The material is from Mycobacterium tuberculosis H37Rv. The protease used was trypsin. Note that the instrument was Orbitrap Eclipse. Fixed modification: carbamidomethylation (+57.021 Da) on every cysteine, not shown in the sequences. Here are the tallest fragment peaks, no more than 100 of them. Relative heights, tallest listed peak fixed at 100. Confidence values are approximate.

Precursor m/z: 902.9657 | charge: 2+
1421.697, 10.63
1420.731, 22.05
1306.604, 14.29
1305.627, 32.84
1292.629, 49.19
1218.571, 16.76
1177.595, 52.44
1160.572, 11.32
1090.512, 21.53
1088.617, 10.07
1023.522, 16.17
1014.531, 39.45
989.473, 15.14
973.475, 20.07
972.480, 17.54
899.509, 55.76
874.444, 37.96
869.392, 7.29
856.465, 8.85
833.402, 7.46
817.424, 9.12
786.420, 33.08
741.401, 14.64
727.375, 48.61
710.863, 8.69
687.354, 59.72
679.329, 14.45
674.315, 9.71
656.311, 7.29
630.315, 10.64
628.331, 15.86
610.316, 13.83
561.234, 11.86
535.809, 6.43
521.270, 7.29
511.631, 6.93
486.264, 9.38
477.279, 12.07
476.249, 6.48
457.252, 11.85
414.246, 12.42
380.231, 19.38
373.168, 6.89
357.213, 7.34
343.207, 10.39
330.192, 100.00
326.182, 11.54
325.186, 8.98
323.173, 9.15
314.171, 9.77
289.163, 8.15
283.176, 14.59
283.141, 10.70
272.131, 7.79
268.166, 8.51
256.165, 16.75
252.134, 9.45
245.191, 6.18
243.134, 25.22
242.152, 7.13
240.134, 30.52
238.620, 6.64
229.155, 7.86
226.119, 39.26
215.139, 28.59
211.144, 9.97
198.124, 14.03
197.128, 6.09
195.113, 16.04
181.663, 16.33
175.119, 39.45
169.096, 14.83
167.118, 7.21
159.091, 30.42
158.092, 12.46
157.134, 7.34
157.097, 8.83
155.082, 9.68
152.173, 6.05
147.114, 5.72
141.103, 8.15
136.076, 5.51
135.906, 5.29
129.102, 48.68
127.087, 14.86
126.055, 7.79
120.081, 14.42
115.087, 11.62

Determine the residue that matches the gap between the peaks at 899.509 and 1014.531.
With a residue mass of 115.027, aspartate (D) matches the gap of 115.022.

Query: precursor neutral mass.
Evaluating 2 × (m/z − 1.00728) gives 1803.917 Da.

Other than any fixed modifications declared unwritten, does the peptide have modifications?
No, nothing to report.

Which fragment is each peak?
115.09 -> a2+ | 136.08 -> imm. Y | 158.09 -> y1-NH3+ | 175.12 -> y1+ | 256.17 -> b3+ | 272.13 -> y3-NH3+ | 289.16 -> y3+ | 314.17 -> internal ALE | 610.32 -> b6-H2O+ | 628.33 -> b6+ | 687.35 -> y7+ | 710.86 -> y13++ | 786.42 -> y8+ | 899.51 -> y9+ | 1014.53 -> y10+ | 1160.57 -> y11-NH3+ | 1177.60 -> y11+ | 1292.63 -> y12+ | 1420.73 -> y13+

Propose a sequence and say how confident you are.
* AALEKDYDLVGNNLGGR (0.99)

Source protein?
3-oxoacyl-[acyl-carrier-protein] reductase [NADH] (fabG4, I6Y778), residues 62 to 78.